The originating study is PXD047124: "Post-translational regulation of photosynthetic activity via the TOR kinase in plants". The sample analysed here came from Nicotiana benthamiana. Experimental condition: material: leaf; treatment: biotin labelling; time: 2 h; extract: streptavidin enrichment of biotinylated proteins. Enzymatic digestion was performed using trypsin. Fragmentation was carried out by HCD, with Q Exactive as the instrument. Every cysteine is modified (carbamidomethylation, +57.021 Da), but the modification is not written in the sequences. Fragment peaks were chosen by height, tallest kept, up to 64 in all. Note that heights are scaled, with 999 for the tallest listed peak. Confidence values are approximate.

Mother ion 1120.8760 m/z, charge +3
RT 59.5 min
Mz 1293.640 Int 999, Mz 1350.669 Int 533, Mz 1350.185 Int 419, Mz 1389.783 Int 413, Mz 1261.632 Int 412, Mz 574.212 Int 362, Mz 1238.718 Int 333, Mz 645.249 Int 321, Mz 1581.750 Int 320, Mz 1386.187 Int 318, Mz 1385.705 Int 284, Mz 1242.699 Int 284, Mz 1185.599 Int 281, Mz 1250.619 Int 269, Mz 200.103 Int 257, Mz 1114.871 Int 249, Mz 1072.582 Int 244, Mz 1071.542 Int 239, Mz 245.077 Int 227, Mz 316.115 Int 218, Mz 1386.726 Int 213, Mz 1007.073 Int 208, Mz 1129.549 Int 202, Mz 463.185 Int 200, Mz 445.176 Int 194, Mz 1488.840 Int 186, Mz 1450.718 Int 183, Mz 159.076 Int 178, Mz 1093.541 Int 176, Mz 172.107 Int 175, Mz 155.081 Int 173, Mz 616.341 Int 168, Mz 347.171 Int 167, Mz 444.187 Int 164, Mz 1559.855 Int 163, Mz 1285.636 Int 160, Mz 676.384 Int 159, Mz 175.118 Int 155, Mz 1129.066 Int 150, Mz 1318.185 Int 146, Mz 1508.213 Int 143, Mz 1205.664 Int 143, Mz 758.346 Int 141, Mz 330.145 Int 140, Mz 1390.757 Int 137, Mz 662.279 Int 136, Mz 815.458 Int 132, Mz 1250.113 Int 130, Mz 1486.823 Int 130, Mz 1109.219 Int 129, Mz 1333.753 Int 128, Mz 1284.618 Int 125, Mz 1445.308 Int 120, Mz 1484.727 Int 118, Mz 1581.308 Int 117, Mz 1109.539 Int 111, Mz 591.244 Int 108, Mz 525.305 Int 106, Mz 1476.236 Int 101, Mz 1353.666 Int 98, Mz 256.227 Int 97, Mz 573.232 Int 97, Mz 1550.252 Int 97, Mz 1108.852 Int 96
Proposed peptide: QAFDEAISELDSLNEDSYKDSTLIM(+15.99)QLLR
Conf.: 0.90
Alternative assignments: -
PTMs: oxidation on M25
Elemental formula: C144H230N36O54S
Monoisotopic mass: 3359.6079 Da
Cleavages seen: 13 of 28
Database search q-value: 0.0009
Residues the ladder does not order: Q1-A2, D4-E5, S12-Y18, D20-I24, M25-L28
Peak identities:
Mz 1293.640 Int 999 y22²⁺, Mz 1350.669 Int 533 ?, Mz 1350.185 Int 419 y23²⁺, Mz 1389.783 Int 413 ?, Mz 1261.632 Int 412 y22-CH4SO²⁺, Mz 574.212 Int 362 b5-NH3, Mz 1238.718 Int 333 ?, Mz 645.249 Int 321 b6-NH3, Mz 1581.750 Int 320 ?, Mz 1386.187 Int 318 ?, Mz 1385.705 Int 284 y24²⁺, Mz 1242.699 Int 284 ?, Mz 1185.599 Int 281 y20²⁺, Mz 1250.619 Int 269 y21²⁺ M+1, Mz 200.103 Int 257 b2, Mz 1114.871 Int 249 p-H2O³⁺, Mz 1072.582 Int 244 ?, Mz 1071.542 Int 239 y18²⁺, Mz 245.077 Int 227 internal DE, Mz 316.115 Int 218 internal DEA, Mz 1386.726 Int 213 ?, Mz 1007.073 Int 208 ?, Mz 1129.549 Int 202 ?, Mz 463.185 Int 200 internal AFDE, Mz 445.176 Int 194 b4-NH3, Mz 1488.840 Int 186 ?, Mz 1450.718 Int 183 ?, Mz 159.076 Int 178 ?, Mz 1093.541 Int 176 ?, Mz 172.107 Int 175 a2, Mz 155.081 Int 173 ?, Mz 616.341 Int 168 ?, Mz 347.171 Int 167 b3, Mz 444.187 Int 164 b4-H2O, Mz 1559.855 Int 163 ?, Mz 1285.636 Int 160 ?, Mz 676.384 Int 159 y5, Mz 175.118 Int 155 y1, Mz 1129.066 Int 150 y19²⁺, Mz 1318.185 Int 146 y23-CH4SO²⁺, Mz 1508.213 Int 143 ?, Mz 1205.664 Int 143 y10, Mz 758.346 Int 141 b7-NH3, Mz 330.145 Int 140 b3-NH3, Mz 1390.757 Int 137 ?, Mz 662.279 Int 136 b6, Mz 815.458 Int 132 ?, Mz 1250.113 Int 130 y21²⁺, Mz 1486.823 Int 130 ?, Mz 1109.219 Int 129 ?, Mz 1333.753 Int 128 y11, Mz 1284.618 Int 125 y22-H2O²⁺, Mz 1445.308 Int 120 ?, Mz 1484.727 Int 118 ?, Mz 1581.308 Int 117 ?, Mz 1109.539 Int 111 ?, Mz 591.244 Int 108 b5, Mz 525.305 Int 106 ?, Mz 1476.236 Int 101 ?, Mz 1353.666 Int 98 ?, Mz 256.227 Int 97 ?, Mz 573.232 Int 97 b5-H2O, Mz 1550.252 Int 97 ?, Mz 1108.852 Int 96 ?